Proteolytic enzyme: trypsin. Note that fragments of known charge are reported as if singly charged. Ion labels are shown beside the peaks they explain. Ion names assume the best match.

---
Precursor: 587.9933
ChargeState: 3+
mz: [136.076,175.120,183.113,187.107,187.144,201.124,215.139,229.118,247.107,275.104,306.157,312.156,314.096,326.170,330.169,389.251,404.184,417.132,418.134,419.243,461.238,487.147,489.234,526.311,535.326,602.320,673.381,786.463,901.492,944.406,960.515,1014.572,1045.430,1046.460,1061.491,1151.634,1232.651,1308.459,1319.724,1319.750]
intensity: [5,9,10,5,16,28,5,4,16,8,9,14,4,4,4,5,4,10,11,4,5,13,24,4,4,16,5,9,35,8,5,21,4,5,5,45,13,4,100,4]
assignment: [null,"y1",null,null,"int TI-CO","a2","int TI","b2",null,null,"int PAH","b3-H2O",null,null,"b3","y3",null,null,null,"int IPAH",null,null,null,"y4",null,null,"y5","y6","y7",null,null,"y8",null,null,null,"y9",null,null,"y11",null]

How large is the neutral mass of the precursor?
1760.958 Da, which is the difference m/z − 1.00728 multiplied by 3.

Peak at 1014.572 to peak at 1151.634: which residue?
The separation is 137.062, consistent with histidine (H) at residue mass 137.059.

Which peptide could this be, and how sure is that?
EVTIPAHIDIFHLTR
Probability correct: 99%

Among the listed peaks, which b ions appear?
b2 and b3.

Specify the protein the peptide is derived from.
ATP-binding cassette sub-family F member 2 (SFRICE_012479, A0A2H1VII9, Spodoptera frugiperda), residues 131 to 145; it is shared, with other genes numbering 2.